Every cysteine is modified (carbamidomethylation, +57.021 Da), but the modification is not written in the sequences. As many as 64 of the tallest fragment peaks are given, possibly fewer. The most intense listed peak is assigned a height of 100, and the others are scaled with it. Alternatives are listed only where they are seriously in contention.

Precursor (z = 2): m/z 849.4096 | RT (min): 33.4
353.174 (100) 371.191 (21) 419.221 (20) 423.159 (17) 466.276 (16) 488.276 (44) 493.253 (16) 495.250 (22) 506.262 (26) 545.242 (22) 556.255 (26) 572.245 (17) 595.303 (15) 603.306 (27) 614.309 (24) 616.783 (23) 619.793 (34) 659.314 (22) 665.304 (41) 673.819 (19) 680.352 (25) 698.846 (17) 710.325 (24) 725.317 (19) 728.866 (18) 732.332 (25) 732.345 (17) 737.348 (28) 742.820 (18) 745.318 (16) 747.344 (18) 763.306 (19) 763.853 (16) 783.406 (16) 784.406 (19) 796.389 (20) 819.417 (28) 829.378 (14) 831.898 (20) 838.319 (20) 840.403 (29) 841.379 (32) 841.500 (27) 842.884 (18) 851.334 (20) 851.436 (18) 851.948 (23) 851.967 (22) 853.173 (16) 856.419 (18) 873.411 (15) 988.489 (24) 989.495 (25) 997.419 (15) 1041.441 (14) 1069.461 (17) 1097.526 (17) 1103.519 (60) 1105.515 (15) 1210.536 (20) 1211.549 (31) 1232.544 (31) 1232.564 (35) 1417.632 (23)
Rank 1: [Gln->pyro-Glu]-QLQLEDKQEDLEAR
Confidence: 99%
Other contenders: n/a
Modifications: cyclisation to pyroglutamate on the N-terminus | Chemical formula: C71H116N20O28 | Explained intensity: 32% | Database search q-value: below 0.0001 | Neutral mass: 1696.805 Da | Residues the ladder does not order: Q1-L2, K7-Q8, L11-R14
What each peak is:
488.276 y4
603.306 y5
732.345 y6
988.489 y8
1103.519 y9
1232.564 y10
616.783 y10++
737.348 y12++
353.174 b3
595.303 b5
710.325 b6
1210.536 b10
840.403 precursor-H2O++
371.191 int(QLE)
989.495 y8 M+1

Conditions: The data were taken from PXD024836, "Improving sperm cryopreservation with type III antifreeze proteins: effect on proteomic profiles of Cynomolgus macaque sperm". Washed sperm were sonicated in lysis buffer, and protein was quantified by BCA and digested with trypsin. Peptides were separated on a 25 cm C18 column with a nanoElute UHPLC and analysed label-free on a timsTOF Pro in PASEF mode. Conditions of this sample: organism: Macaca fascicularis; material: sperm. Enzyme used for proteolysis: trypsin. Tandem mass spectra were obtained on timsTOF Pro.